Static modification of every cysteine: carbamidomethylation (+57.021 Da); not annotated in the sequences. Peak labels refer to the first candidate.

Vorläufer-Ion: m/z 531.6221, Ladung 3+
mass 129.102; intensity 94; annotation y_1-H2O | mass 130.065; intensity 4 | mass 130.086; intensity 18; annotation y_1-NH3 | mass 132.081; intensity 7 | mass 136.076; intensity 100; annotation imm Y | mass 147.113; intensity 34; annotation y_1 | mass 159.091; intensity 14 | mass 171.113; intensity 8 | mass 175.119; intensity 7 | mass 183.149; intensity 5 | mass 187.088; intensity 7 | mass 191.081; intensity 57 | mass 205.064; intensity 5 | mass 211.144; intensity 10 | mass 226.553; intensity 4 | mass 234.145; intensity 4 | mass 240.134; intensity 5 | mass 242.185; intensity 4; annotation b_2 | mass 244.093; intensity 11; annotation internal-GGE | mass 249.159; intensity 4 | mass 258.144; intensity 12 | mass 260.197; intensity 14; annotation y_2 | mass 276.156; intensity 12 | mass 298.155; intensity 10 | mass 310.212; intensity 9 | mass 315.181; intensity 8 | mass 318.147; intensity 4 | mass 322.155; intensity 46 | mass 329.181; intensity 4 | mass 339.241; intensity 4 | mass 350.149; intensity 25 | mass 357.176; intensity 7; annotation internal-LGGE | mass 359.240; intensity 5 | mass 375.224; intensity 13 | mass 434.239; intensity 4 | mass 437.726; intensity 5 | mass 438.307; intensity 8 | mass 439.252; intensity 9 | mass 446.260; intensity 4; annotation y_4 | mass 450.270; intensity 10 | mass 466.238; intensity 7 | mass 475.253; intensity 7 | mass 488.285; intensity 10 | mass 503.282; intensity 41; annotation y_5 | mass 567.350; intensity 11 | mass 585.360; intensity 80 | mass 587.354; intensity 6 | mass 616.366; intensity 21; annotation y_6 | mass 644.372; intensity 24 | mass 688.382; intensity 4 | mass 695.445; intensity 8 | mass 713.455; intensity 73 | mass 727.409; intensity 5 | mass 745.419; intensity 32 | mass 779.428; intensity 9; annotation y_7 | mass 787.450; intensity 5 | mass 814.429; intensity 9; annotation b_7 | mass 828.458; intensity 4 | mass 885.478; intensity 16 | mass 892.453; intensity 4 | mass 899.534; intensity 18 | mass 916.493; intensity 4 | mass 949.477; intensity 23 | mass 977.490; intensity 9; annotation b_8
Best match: LKKDAEEYLGGEIK (prob. 99%)
Mods: none; Molecular formula: C71H117N17O24; Calculated mass: 1591.8457 Da; Precursor mass error: -0.8 ppm; Share of listed intensity explained: 36%; Protein: Chaperone protein DnaK (dnaK, H9UDN2); Location: 103-116; Species: Fervidobacterium pennivorans; Precursor neutral mass: 1591.844 Da; Order not shown by the fragments: L1-K2, K3-E7, G11-E12
Likely interfering peptide: IGM[+15.9949]TGVELAR (2+, m/z 531.78): b_2 171.113, y_1 175.119, b_3 318.147, y_3 359.240, y_4 488.285, y_5 587.354, y_6 644.372, y_7 745.419, y_8 892.453, y_9 949.477

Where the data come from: Taxon: Fervidobacterium pennivorans DSM 9078. Sample details: strain: DSM 9078; genome: CP003260. The digesting enzyme was trypsin. Which instrument? Orbitrap Exploris 480.